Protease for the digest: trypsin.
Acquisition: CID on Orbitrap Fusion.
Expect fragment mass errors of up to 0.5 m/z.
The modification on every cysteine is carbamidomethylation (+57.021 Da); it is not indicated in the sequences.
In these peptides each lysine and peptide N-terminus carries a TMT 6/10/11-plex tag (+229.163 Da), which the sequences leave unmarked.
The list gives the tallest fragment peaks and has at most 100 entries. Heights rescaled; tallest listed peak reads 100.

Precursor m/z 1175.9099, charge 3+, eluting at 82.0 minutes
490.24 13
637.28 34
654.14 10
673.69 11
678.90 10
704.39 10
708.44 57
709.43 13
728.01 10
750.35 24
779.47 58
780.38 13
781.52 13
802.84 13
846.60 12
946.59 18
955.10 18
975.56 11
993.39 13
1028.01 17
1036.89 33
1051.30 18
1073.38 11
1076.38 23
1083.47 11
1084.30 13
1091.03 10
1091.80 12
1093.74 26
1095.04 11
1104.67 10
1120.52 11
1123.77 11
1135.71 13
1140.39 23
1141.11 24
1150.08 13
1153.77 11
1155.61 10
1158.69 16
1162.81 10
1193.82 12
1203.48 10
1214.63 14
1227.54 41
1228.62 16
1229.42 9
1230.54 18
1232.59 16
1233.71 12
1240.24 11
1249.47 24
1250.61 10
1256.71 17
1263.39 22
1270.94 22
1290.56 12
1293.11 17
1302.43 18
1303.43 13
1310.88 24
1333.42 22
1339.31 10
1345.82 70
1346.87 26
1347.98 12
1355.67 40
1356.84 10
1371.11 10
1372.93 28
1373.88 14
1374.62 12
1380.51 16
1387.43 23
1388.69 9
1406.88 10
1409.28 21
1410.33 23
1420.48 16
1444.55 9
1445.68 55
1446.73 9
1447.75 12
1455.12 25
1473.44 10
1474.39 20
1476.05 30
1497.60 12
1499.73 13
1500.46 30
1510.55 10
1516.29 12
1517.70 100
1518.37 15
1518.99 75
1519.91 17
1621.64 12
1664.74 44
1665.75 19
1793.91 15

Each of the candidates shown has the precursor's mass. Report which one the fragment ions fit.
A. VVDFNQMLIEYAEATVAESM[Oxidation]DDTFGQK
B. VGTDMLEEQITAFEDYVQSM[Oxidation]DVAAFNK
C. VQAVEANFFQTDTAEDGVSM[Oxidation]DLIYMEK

Answer: B, VGTDMLEEQITAFEDYVQSM[Oxidation]DVAAFNK.

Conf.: 99%
Fragment matches: 490.24 = y2, 637.28 = y3, 708.44 = y4, 709.43 = y4 iso1, 728.01 = y11++, 779.47 = y5, 780.38 = y5 iso1, 846.60 = b6, 955.10 = b15++, 975.56 = b7 or y7-H2O, 993.39 = y7, 1036.89 = b16++, 1091.03 = y17++, 1104.67 = b8, 1140.39 = y8, 1150.08 = b18++, 1193.82 = b19++, 1214.63 = b9-H2O, 1227.54 = y9, 1228.62 = y9 iso1, 1232.59 = b9, 1233.71 = b9 iso1, 1345.82 = b10, 1346.87 = b10 iso1, 1355.67 = y10, 1356.84 = y10 iso1, 1499.73 = b12-H2O, 1517.70 = b12, 1518.99 = b25++, 1664.74 = b13, 1665.75 = b13 iso1, 1793.91 = b14